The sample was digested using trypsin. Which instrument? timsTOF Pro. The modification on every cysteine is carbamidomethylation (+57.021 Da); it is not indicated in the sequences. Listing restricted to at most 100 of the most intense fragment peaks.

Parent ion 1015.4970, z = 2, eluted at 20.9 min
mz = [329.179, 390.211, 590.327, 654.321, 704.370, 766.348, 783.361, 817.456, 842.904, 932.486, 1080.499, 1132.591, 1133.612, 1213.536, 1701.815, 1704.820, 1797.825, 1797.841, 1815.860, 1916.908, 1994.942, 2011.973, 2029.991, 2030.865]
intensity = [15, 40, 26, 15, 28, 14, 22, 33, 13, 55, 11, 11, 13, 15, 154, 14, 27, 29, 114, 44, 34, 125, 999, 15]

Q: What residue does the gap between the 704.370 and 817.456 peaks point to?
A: It works out to 113.086, which fits leucine or isoleucine (L/I) (residue mass 113.084).

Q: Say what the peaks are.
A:
ion	m/z
b3	329.179
y3	390.211
y5	590.327
b6	654.321
y6	704.370
b7-NH3	766.348
b7	783.361
y7	817.456
y15-NH3^2	842.904
y8	932.486
b10-H2O	1080.499
y10	1132.591
b11	1213.536
y15	1701.815
y16-H2O	1797.841
y16	1815.860
y17	1916.908
prec	2029.991

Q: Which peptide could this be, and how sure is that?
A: ITNPNNEDSIDLNSISQR
Posterior probability: 0.99

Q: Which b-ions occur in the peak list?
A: b3, b6, b7 and b11.

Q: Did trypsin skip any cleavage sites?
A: None were missed.

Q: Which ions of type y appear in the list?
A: y3, y5, y6, y7, y8, y10, y15, y16 and y17.

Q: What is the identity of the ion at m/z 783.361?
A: That peak, m/z 783.361, is b7: the first 7 residues (ITNPNNE), charge 1+.